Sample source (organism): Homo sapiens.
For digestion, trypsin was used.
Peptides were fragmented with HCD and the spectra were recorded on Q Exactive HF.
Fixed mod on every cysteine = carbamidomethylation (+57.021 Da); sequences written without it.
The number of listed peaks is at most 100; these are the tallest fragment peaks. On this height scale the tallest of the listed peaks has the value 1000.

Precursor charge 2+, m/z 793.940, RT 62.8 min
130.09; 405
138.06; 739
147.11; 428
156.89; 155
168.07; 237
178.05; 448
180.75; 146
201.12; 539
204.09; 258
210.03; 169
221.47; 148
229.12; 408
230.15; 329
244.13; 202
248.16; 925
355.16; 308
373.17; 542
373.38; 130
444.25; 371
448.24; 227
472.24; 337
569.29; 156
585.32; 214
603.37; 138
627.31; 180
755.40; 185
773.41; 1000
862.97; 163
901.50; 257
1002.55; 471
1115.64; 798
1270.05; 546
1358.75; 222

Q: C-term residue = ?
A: K = lysine.

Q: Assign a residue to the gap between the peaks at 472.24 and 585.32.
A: Subtraction gives 113.08, which matches the residue mass of leucine or isoleucine (L/I) (113.08).

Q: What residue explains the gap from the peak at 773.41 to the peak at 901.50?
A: Gap: 128.09 | Match: lysine (K) | Residue mass: 128.09

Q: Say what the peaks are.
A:
y1 +K 147.11
y2 +T 248.16
y4 +AE 448.24
y7 +PVE 773.41
y8 +K 901.50
y9 +T 1002.55
y10 +L 1115.64
y13 +SGV 1358.75
b2 +VE 229.12
b4 +SG 373.17
b5 +V 472.24
b6 +L 585.32
y1-NH3 130.09
y2-H2O 230.15
y7-H2O 755.40
b4-H2O 355.16
a2 201.12
a5 444.25
int(SGV) 244.13

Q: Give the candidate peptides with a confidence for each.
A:
* VESGVLTKPVEAETK, probability 0.99

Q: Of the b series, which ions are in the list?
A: b2, b4, b5 and b6.

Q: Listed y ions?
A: y1, y2, y4, y7, y8, y9, y10 and y13.

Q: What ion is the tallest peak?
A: m/z 773.41 represents y7, namely the last 7 residues (PVEAETK), charge 1+.